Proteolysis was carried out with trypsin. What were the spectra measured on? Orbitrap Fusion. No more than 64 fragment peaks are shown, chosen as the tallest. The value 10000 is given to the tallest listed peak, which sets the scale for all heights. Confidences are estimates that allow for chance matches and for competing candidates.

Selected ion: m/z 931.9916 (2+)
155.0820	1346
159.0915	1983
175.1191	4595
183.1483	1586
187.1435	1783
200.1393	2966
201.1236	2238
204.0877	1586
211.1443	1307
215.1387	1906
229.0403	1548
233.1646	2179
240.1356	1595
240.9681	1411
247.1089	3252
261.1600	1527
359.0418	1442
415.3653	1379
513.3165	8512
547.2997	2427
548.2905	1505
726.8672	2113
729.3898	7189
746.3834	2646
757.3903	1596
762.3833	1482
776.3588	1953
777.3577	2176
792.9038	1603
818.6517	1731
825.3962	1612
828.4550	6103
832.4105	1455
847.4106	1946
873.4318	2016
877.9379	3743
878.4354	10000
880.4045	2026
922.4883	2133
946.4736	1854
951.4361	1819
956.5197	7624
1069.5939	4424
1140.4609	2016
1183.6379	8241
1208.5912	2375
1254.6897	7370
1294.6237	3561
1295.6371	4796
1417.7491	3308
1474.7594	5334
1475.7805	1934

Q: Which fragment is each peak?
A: y1 (175.1191), y4 (513.3165), y6 (729.3898), y7 (828.4550), y8 (956.5197), y9 (1069.5939), y10 (1183.6379), y11 (1254.6897), y12 (1417.7491), y13 (1474.7594), b2 (261.1600), y14-H2O(2+) (792.9038), b7-H2O (776.3588), b7-NH3 (777.3577), a2 (233.1646), y13 13C (1475.7805)

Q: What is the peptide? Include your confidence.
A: LFQGYANLQVSEPQIR [99%]

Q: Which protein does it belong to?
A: Protein O-glucosyltransferase 2 (Poglut2, Q9JHP7), residues 459 to 474.